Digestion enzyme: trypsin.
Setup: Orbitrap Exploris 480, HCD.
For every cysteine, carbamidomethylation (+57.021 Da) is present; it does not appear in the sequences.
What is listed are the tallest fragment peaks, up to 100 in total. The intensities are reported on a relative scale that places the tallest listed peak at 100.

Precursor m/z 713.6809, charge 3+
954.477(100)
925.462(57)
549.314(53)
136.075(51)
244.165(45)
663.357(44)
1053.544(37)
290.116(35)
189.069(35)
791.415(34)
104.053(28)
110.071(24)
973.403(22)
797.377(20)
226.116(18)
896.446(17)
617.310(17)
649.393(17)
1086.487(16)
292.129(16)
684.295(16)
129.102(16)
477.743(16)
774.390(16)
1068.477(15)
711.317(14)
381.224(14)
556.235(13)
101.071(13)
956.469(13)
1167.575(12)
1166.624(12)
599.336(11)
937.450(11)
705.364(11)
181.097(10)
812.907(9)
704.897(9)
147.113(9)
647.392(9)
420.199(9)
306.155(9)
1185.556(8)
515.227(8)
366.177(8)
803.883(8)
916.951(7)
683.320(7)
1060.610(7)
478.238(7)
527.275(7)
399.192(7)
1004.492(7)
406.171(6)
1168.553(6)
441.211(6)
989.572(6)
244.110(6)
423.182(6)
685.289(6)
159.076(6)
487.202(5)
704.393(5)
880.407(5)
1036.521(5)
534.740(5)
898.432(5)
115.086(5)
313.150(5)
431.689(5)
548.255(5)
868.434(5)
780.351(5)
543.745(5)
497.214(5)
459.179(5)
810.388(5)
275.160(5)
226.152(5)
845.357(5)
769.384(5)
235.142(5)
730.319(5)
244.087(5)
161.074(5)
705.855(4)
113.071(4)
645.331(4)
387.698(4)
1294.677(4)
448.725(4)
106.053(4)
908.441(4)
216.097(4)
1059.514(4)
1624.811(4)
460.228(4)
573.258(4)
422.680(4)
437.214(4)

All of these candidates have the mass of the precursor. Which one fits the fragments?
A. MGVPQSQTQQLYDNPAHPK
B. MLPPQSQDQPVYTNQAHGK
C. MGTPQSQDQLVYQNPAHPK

Candidate C: MGTPQSQDQLVYQNPAHPK. The counts of b and y ions that match are 8 for A, 2 for B and 26 for C.

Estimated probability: 99%
Peak labels: 147.113 is y(1) | 244.165 is y(2) | 381.224 is y(3) | 549.314 is y(5) | 275.160 is y(5)^2+ | 663.357 is y(6) | 791.415 is y(7) | 954.477 is y(8) | 477.743 is y(8)^2+ | 1053.544 is y(9) | 527.275 is y(9)^2+ | 1166.624 is y(10) | 1294.677 is y(11) | 705.364 is y(12)^2+ | 769.384 is y(13)^2+ | 1624.811 is y(14) | 812.907 is y(14)^2+ | 925.462 is y(16)^2+ | 617.310 is y(16)^3+ | 1004.492 is y(18)^2+ | 189.069 is b(2) | 290.116 is b(3) | 515.227 is b(5) | 730.319 is b(7) | 973.403 is b(9) | 1086.487 is b(10) | 1185.556 is b(11) | 129.102 is y(1)-18 | 226.152 is y(2)-18 | 774.390 is y(7)-17 | 387.698 is y(7)-17^2+ | 937.450 is y(8)-17 | 1036.521 is y(9)-17 | 916.951 is y(16)-17^2+ | 497.214 is b(5)-18 | 1068.477 is b(10)-18 | 161.074 is a(2) | 159.076 is internal GT | 216.097 is internal QS | 292.129 is internal YQ | 306.155 is internal PAH | 313.150 is internal PQS | 406.171 is internal YQN | 420.199 is internal NPAH | 441.211 is internal PQSQ | 459.179 is internal QSQD | 556.235 is internal PQSQD | 684.295 is internal PQSQDQ | 101.071 is Imm-Q | 104.053 is Imm-M | 110.071 is Imm-H | 136.075 is Imm-Y